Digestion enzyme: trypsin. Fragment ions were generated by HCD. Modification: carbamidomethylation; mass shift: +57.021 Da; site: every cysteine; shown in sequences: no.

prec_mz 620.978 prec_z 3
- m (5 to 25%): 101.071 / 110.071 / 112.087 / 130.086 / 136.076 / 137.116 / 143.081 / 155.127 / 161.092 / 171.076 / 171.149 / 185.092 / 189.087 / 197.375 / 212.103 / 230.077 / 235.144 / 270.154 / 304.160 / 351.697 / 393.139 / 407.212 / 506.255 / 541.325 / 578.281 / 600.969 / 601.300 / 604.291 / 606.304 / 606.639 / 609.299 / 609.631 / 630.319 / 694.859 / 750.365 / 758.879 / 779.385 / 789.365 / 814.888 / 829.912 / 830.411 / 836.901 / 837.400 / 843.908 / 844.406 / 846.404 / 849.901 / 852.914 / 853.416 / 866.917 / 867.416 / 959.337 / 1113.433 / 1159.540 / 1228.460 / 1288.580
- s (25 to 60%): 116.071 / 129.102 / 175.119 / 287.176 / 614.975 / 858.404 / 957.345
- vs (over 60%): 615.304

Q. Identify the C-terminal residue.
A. R (arginine).

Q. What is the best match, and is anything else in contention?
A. KSEERPMTAEELRER (confidence 0.99)

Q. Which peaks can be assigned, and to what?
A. y1 175.119 | y2 304.160 | y4^2+ 287.176 | y5^2+ 351.697 | y12^2+ 758.879 | y12^3+ 506.255 | y14^2+ 866.917 | y14^3+ 578.281 | b5 630.319 | b7 858.404 | b10 1159.540 | b11 1288.580 | b13^2+ 779.385 | b14^2+ 843.908 | y6-H2O^2+ 407.212 | y12-NH3^2+ 750.365 | y13-NH3^2+ 814.888 | prec-H2O^3+ 614.975 | prec-NH3^3+ 615.304 | immonium R-NH3 112.087 | b14^2+ isotope 844.406 | y14^2+ isotope 867.416